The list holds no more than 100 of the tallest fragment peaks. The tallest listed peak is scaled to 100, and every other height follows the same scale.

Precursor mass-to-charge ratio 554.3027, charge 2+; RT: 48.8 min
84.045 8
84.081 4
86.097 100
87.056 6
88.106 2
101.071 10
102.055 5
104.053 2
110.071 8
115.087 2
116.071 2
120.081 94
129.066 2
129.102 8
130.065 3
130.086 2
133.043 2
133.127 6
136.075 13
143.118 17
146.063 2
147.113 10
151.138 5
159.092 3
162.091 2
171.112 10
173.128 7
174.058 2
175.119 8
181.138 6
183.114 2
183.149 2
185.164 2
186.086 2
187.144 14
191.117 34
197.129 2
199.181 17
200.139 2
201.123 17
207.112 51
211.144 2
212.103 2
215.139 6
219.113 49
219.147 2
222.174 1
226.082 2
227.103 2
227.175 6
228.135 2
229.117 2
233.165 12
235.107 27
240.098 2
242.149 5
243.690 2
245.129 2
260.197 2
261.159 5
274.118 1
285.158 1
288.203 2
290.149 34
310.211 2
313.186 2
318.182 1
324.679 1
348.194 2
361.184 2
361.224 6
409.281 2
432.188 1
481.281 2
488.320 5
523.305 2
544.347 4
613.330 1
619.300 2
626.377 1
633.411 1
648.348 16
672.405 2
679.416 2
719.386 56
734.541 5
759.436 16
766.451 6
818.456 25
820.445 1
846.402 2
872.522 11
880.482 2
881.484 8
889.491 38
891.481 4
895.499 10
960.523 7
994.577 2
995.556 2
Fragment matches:
y1 175.119
y2 288.203
y4 488.320
y5 648.348
y5++ 324.679
y6 719.386
y7 818.456
y8 889.491
y9 960.523
b2 219.113
b3 290.149
a2 191.117
internal AV-CO 143.118
internal AV 171.112
internal TV-CO 173.128
internal TV-H2O 183.114
internal TV 201.123
internal AAV 242.149
internal AAVA 313.186
internal VAC[Carbamidomethyl]T 432.188
L/I immonium 86.097
F immonium 120.081
C(cam) immonium 133.043
Proposed sequence: FAAVAC[Carbamidomethyl]TVLR
Probability: 99%
Molecular formula: C49H82N14O13S
Calculated monoisotopic mass: 1106.5907 Da
Intensity explained: 58%
Bonds covered: 8 of 9
Protein match: Protein-glutamine gamma-glutamyltransferase 2 (TGM2, P21980)
Protein positions: 280-289
Organism: Homo sapiens
Measured neutral mass: 1106.591 Da

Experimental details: The sample originates from Homo sapiens. Recorded for this sample: strain: HCA2-hTert; material: primary fibroblasts; genotype: ATG5 knockout; treatment: heavy SILAC labeling (13C6 Arg, 13C6 Lys); time: 4 days of labeling; medium: SILAC MEM with 15% dialyzed FBS; setting: confluent quiescent culture; fraction: 8. The data were collected using HCD fragmentation.